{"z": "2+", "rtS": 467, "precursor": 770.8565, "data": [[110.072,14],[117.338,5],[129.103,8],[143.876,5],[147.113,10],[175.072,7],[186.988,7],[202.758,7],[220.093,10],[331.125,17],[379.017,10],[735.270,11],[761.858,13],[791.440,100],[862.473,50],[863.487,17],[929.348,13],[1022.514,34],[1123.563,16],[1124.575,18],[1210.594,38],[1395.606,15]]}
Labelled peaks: 129.103 -> y1-18, 147.113 -> y1, 175.072 -> a2, 331.125 -> b3, 761.858 -> precursor-18^2, 791.440 -> y6, 862.473 -> y7, 1022.514 -> y8, 1123.563 -> y9, 1124.575 -> y9 isotope, 1210.594 -> y10
Best candidate: SDQSTC[+57.0215]APYRIDK [confident]
PTMs: carbamidomethylation on C6
Formula: C63H101N19O24S
Backbone bonds with an ion: 6 of 12
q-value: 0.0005
Neutral mass: 1539.698 Da

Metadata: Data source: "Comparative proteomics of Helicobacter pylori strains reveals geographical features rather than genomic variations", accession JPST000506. The sample: organism: Helicobacter pylori. Enzyme: trypsin.